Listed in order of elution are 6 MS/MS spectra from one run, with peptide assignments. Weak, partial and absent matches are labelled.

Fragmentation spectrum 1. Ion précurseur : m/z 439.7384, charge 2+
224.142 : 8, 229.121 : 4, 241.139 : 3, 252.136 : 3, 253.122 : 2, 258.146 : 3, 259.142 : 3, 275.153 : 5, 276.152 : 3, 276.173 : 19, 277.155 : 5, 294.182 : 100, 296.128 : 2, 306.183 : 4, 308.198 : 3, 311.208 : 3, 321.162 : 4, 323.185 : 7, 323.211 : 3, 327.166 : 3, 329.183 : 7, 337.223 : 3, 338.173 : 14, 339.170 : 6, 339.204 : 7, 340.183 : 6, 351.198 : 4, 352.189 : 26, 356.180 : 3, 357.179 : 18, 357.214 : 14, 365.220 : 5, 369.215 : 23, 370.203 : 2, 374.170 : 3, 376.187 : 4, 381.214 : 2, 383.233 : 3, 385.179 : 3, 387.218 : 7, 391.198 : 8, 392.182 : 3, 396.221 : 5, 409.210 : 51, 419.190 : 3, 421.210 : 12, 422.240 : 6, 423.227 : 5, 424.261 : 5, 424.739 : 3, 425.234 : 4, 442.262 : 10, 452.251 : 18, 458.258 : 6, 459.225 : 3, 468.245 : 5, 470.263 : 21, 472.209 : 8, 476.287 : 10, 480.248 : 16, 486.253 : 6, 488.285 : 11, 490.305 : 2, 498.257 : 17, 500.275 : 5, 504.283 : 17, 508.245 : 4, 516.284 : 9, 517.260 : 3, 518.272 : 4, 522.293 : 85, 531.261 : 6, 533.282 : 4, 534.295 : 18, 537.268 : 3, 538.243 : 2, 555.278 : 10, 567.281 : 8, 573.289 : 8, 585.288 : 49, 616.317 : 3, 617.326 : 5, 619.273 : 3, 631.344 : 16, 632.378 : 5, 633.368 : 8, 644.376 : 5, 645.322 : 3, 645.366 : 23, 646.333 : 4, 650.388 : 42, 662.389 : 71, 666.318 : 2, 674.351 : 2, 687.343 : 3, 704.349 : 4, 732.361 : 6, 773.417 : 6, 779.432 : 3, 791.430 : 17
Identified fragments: 229.121 [b2], 276.173 [y2-18], 277.155 [y2-17], 294.182 [y2], 357.179 [internal S[-18.0106]LSS], 381.214 [y3], 468.245 [y4], 470.263 [a5], 480.248 [b5-18], 498.257 [b5], 567.281 [b6-18], 585.288 [b6], 732.361 [b7]
Proposed sequence: IDS[-18.0106]LSSFK, very weak / IRAEDFK, very weak
Another sequence also explains some of the peaks.
Observed mass: 877.462 Da

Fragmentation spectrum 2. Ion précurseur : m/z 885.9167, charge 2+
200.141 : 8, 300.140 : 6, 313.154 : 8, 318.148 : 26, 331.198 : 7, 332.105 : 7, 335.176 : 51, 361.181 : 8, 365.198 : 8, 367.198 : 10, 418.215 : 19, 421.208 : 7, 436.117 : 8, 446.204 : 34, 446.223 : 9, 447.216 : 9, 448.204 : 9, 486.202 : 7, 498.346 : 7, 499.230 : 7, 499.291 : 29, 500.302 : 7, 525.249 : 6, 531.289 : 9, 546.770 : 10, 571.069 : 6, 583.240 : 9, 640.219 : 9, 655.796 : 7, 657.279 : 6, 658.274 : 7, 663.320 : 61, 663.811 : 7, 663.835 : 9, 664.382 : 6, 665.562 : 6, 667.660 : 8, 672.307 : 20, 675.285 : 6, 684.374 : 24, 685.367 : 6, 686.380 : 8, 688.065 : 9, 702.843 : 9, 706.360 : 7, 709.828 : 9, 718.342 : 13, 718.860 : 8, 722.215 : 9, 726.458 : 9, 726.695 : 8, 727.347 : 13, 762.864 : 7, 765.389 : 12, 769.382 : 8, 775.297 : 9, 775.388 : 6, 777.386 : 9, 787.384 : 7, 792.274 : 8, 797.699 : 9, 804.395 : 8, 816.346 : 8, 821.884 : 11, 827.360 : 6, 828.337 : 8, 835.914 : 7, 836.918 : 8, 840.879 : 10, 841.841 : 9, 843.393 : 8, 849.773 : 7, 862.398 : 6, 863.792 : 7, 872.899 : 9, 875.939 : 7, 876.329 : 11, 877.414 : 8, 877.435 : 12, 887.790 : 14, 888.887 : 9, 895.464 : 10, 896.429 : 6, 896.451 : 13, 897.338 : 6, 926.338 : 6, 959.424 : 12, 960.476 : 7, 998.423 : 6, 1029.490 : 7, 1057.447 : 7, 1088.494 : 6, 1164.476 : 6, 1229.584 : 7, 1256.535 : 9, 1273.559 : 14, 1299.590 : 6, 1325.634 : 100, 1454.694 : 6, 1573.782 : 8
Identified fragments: 300.140 [b3-18], 318.148 [b3], 331.198 [y3], 418.215 [a4], 446.204 [b4], 499.291 [y5], 525.249 [b5-18], 663.320 [y13^2+], 672.307 [b6], 684.374 [y7], 718.342 [y14-18^2+], 727.347 [y14^2+], 877.414 [p-17^2+], 895.464 [y9-18], 896.451 [y9-17], 959.424 [b9], 1325.634 [y13]
Proposed sequence: MSVQPEADTQGQPAPSK, moderate
Observed mass: 1769.819 Da

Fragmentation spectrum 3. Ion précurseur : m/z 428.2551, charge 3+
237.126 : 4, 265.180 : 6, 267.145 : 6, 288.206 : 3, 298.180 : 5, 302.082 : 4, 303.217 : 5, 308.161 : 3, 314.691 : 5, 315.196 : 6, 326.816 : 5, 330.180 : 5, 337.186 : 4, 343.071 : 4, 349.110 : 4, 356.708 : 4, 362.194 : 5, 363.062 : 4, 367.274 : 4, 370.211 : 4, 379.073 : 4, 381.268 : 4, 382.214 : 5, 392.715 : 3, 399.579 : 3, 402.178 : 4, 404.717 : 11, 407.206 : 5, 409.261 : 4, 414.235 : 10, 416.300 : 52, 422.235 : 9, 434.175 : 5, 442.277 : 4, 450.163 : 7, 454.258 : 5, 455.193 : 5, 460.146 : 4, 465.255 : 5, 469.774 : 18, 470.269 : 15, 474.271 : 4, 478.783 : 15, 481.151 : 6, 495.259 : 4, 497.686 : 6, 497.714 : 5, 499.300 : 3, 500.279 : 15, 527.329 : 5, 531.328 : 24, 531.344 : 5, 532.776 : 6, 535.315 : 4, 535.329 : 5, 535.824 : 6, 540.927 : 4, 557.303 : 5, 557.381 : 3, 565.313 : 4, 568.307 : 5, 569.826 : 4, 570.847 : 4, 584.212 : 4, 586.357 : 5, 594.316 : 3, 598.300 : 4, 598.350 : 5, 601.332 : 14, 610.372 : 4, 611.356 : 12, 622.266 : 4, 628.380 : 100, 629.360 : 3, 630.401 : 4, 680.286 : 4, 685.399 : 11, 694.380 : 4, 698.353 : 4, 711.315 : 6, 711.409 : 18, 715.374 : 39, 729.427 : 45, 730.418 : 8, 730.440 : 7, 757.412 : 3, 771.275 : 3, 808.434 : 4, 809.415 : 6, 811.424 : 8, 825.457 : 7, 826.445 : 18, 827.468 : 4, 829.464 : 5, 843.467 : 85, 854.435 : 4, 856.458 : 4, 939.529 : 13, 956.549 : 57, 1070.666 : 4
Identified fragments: 303.217 [y2], 314.691 [y5^2+], 356.708 [y6-17^2+], 416.300 [y3], 422.235 [y7^2+], 469.774 [y8-18^2+], 470.269 [y8-17^2+], 478.783 [y8^2+], 531.328 [y4], 535.315 [y9^2+], 570.847 [y10^2+], 610.372 [y5-18], 611.356 [y5-17], 628.380 [y5], 711.409 [y6-18], 729.427 [y6], 825.457 [y7-18], 826.445 [y7-17], 843.467 [y7], 939.529 [y8-17], 956.549 [y8]
Proposed sequence: AAAILNTPDLRK, very strong
Intensity explained: 54%
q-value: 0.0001
Protein match: Aspartate aminotransferase, mitochondrial (GOT2, P00505)
Organism: Homo sapiens
Observed mass: 1281.743 Da
Termini: one end was not made by the enzyme
Residues the ladder does not order: R11-K12

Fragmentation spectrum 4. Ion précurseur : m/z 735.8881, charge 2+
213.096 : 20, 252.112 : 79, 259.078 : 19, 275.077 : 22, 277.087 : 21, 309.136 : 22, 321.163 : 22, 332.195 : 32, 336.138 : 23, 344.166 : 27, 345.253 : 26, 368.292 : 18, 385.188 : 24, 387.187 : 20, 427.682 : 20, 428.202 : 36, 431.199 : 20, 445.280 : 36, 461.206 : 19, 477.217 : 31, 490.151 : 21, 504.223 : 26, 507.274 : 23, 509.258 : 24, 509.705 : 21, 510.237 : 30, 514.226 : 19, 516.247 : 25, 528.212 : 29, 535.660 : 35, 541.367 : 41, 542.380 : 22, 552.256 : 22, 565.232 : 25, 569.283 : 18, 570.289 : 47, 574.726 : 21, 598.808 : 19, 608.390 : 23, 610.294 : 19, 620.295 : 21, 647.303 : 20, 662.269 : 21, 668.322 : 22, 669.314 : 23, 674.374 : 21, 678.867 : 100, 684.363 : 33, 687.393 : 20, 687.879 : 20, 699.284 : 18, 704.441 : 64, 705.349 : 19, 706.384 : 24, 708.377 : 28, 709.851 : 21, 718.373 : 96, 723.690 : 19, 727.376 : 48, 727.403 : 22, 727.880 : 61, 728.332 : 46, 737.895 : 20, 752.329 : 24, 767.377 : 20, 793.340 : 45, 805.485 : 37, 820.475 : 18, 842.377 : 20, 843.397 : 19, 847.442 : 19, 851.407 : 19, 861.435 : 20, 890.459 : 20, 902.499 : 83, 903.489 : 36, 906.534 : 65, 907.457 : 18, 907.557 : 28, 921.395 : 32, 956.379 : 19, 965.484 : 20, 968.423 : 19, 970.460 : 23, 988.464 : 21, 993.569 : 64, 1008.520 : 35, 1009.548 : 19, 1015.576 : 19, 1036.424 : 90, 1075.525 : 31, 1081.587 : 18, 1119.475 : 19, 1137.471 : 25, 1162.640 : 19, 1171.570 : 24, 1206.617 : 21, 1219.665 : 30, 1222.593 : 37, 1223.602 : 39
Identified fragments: 252.112 [b2], 309.136 [b3], 477.217 [b9-17^2+], 552.256 [b5-17], 569.283 [b5], 678.867 [y12^2+], 727.376 [p-17^2+], 727.403 [y6-17], 727.880 [p-17^2+ isotope], 842.377 [b8], 902.499 [y8], 1015.576 [y9], 1162.640 [y10], 1219.665 [y11]
Proposed sequence: NHGFLSADQQLIK, very strong
Intensity explained: 19%
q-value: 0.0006
Protein match: Collagen alpha-1(XXV) chain (COL25A1, Q9BXS0)
Organism: Homo sapiens
Observed mass: 1469.762 Da
Termini: one end was not made by the enzyme
Residues the ladder does not order: S6-D8, Q9-K13

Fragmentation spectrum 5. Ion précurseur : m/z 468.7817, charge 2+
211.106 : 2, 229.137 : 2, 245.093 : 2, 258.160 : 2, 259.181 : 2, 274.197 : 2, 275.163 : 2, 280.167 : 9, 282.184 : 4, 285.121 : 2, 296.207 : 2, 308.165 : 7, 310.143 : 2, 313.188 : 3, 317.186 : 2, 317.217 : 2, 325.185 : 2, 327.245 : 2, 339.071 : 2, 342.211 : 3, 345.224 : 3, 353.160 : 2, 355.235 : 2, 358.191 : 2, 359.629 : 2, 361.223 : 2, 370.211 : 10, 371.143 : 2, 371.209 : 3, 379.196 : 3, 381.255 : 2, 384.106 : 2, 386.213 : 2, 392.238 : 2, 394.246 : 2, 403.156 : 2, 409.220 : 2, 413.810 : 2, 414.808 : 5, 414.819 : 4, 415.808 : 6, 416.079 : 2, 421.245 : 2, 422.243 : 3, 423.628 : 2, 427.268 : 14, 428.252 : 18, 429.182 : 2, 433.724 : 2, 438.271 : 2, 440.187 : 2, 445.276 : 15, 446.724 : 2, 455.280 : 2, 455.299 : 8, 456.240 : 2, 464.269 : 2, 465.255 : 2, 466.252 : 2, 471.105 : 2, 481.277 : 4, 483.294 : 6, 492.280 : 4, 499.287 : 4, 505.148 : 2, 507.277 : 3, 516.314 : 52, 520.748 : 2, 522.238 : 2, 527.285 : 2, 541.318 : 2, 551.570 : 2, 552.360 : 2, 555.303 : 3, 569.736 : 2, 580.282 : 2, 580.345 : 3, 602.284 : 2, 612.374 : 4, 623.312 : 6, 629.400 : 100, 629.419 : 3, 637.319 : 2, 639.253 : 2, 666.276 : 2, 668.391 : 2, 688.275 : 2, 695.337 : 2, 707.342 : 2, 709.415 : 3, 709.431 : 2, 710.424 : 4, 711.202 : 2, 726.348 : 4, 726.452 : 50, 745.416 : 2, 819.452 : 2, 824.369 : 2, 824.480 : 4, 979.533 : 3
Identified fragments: 211.106 [b2], 280.167 [a3], 282.184 [internal PLA], 308.165 [b3], 313.188 [internal LAQ], 317.217 [y3], 370.211 [internal LAQG], 421.245 [b4], 427.268 [y4-18], 428.252 [y4-17], 445.276 [y4], 492.280 [b5], 499.287 [y5-17], 516.314 [y5], 580.345 [internal PLAQGI], 612.374 [y6-17], 629.400 [y6], 709.431 [y7-17], 726.452 [y7]
Proposed sequence: D[-18.0106]LPLAQGIK, strong
Intensity explained: 61%
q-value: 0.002
Protein match: Alpha-aminoadipic semialdehyde dehydrogenase (ALDH7A1, P49419)
Organism: Homo sapiens
Observed mass: 935.549 Da
Residues the ladder does not order: D1-L2, G7-K9

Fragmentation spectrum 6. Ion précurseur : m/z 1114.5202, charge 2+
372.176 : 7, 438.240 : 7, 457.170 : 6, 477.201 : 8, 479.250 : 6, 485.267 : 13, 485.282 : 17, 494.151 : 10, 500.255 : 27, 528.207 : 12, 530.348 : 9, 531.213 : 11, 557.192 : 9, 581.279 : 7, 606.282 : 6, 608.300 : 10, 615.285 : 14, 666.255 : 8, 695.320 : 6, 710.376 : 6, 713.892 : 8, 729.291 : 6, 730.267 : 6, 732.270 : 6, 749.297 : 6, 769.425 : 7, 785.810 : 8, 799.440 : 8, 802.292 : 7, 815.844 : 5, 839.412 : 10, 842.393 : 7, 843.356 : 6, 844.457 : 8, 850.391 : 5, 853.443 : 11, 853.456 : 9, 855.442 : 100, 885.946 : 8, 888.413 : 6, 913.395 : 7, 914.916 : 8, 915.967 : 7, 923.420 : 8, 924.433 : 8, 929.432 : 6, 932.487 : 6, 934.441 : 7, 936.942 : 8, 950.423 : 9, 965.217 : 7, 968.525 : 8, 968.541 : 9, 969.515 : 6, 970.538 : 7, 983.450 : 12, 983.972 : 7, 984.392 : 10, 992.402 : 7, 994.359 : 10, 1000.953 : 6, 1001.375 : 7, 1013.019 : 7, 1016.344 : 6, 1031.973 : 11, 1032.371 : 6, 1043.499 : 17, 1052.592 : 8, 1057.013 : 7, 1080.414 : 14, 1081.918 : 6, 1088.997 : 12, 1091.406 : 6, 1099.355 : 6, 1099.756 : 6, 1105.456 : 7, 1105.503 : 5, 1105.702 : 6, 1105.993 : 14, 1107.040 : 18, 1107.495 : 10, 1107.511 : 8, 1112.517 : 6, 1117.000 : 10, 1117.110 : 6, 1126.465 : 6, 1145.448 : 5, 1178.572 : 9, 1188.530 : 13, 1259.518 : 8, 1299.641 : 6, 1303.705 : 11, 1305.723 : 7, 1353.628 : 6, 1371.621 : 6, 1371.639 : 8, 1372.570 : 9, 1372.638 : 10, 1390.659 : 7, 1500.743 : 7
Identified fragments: 477.201 [b4-17], 500.255 [y4], 581.279 [b5], 615.285 [y5], 695.320 [b6], 842.393 [b7], 913.395 [b17-17^2+], 923.420 [y17-17^2+], 929.432 [b8], 1057.013 [y19^2+], 1105.503 [p-18^2+], 1105.993 [p-17^2+], 1112.517 [b10-17], 1299.641 [y12]
Proposed sequence: N[+0.9840]LHQSNFSLSGAQIDDNNPR, weak / NLHQSN[+0.9840]FSLSGAQIDDNNPR, very weak / NLHQ[+0.9840]SNFSLSGAQIDDNNPR, very weak
These differ only in where the modification sits.
Observed mass: 2227.026 Da

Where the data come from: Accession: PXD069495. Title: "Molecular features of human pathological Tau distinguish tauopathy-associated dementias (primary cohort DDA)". The biological material was derived from Homo sapiens. Experimental condition: material: cerebral cortex; clinical group: Alzheimer disease; extract: sarkosyl-insoluble fraction. The protein sample was treated with trypsin for digestion. Run on timsTOF Pro.